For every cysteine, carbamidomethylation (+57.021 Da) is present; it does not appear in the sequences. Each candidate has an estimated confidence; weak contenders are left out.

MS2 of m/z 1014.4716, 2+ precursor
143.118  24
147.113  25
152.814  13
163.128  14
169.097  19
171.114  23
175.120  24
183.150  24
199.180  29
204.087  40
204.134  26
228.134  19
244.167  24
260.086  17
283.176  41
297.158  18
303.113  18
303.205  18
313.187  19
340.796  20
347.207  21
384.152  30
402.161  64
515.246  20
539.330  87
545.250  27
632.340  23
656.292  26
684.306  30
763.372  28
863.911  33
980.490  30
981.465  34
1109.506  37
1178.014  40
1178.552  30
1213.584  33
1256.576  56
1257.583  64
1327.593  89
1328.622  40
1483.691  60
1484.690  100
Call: GLENMGVAFQSMMTGGNVGK (confident)
Modified residues: none | Calculated monoisotopic mass: 2026.9275 Da | Error: +0.6 ppm | Species: Mus musculus | Observed mass: 2026.929 Da | Order not fixed by the main ion series: G1-L2, E3-M5, G6-V7, S11-M12, T14-N17
Ions assigned:
ion	m/z
a2	143.118
y1	147.113
b2	171.114
y2	204.134
GVA internal	228.134
NMG internal	303.113
y3	303.205
y7	632.340
b7-17	684.306
y8	763.372
y10	981.465
y11	1109.506
y12	1256.576
y12 isotope	1257.583
y13	1327.593
y15	1483.691
y15 isotope	1484.690

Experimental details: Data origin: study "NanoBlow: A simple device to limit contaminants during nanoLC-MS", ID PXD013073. The biological source of the sample is Mus musculus. Sample details: material: brain tryptic digest; dose: 100 ng peptide injected. The proteins had been digested by trypsin. Fragment spectra were generated by HCD and measured on Q Exactive.